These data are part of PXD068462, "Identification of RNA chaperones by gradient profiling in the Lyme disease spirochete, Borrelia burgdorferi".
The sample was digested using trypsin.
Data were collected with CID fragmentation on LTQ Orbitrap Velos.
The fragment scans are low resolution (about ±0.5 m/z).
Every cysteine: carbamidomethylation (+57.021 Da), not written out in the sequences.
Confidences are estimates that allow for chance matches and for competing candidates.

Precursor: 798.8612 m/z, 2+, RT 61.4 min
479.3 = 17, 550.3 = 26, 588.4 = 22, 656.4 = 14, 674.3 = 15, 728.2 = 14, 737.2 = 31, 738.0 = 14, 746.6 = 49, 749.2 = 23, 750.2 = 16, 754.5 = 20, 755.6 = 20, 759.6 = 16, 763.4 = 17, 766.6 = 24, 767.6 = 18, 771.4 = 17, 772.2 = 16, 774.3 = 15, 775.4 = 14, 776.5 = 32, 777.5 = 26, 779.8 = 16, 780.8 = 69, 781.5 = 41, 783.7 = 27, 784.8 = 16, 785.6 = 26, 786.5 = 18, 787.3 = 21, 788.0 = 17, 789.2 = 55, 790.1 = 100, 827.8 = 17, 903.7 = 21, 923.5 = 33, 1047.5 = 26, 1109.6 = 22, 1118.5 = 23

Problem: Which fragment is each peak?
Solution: 479.3 is y5, 550.3 is y6, 656.4 is b6-H2O, 674.3 is b6, 746.6 is b14++, 763.4 is y14++, 790.1 is prec-H2O++, 923.5 is y9, 1047.5 is b9, 1109.6 is y10, 1118.5 is b10

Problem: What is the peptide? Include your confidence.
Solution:
#1 AADETWEPFASGKTS (99%)

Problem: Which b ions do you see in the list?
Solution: b6, b9, b10 and b14.

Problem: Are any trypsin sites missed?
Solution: Cleavage did not occur after K13; the total is 1.

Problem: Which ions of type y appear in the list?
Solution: y5, y6, y9, y10 and y14.

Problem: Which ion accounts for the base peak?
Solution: m/z 790.1, ion prec-H2O++, the whole peptide after loss of water.